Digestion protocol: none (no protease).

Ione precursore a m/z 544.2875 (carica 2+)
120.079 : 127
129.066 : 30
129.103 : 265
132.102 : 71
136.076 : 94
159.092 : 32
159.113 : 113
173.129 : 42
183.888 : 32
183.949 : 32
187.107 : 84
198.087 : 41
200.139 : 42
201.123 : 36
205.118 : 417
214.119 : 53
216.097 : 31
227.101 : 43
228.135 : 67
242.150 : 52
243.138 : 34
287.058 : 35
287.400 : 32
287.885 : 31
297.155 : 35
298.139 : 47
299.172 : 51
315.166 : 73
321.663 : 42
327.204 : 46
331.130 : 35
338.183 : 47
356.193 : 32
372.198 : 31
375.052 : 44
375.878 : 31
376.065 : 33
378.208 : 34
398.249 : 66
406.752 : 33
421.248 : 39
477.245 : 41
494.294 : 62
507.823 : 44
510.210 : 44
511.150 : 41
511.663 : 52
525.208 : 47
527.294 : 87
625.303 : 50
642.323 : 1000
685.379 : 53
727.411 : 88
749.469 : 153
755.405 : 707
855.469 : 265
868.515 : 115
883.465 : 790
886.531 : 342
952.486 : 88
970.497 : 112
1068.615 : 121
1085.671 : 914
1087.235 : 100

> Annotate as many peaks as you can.
205.118 (y2 +SV), 398.249 (b3 +RLQ), 527.294 (b4 +E), 642.323 (b5 +D), 321.663 (b5²⁺), 755.405 (b6 +L), 378.208 (b6²⁺), 883.465 (b7 +Q), 970.497 (b8 +S), 187.107 (y2-H2O), 315.166 (y3-H2O), 952.486 (b8-H2O), 727.411 (a6), 855.469 (a7), 198.087 (internal QS-H2O), 216.097 (internal QS), 242.150 (internal LQ)

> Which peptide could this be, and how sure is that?
RLQEDLQSV [99%]

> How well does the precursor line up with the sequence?
Using the theoretical m/z of 544.2907, one obtains an error of -6.0 ppm.